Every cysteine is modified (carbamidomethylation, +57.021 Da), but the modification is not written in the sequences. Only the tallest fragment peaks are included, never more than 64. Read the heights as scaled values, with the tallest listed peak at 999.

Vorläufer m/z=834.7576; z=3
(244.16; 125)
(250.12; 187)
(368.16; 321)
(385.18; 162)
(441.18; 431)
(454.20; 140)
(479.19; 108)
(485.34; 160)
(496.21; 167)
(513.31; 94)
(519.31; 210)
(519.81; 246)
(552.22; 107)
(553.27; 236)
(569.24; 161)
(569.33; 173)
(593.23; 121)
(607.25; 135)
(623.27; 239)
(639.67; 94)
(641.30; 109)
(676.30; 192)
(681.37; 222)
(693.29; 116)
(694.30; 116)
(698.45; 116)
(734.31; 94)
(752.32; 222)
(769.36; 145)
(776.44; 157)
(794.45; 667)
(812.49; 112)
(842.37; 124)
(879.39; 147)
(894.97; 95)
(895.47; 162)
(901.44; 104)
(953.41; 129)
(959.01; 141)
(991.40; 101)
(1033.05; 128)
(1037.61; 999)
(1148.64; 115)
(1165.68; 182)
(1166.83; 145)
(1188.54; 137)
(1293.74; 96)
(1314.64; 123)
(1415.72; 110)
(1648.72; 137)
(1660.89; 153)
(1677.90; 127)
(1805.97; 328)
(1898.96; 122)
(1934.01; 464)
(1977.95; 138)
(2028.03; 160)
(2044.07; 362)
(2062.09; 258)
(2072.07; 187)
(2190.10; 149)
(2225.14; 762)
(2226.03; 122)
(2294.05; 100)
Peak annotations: 1037.61 -> y9, 2225.14 -> y18, 1934.01 -> y16, 441.18 -> b3, 1805.97 -> y15, 2062.09 -> y17, 519.81 -> y9^2 iso1, 553.27 -> int. PQNNV, 681.37 -> int. PQNNVK, 519.31 -> y9^2, 250.12 -> a2, 1165.68 -> y10, 895.47 -> y15-17^2 iso1, 385.18 -> int. QQQ, 569.24 -> b4, 485.34 -> y4, 1660.89 -> y14-17, 959.01 -> y16-17^2, 454.20 -> int. PQNN, 953.41 -> b7, 1677.90 -> y14, 244.16 -> y2, 698.45 -> y6, 1148.64 -> y10-17, 812.49 -> y7, 1293.74 -> y11, 894.97 -> y15-17^2
First choice: NYYQQQQQQQQPQNNVKIPK
Probability: 99%
Other contenders: none
Modifications: none
Formula: C108H168N34O35
Monoisotopic mass: 2501.2411 Da
Error: +3.9 ppm
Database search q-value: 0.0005
Organism: Saccharomyces cerevisiae
Measured neutral mass: 2501.251 Da
Order not shown by the fragments: N1-Y2, P12-Q13, N15-V16, K17-I18, P19-K20

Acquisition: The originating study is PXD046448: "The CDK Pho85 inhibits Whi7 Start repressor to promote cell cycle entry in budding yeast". Sample organism: Saccharomyces cerevisiae. Anti-HA immunoprecipitation of Whi7-HA, SP3 cleanup, trypsin digestion, TiO2 phosphopeptide enrichment, Evosep One LC, timsTOF Flex ddaPASEF positive mode. Protein digestion was performed with trypsin.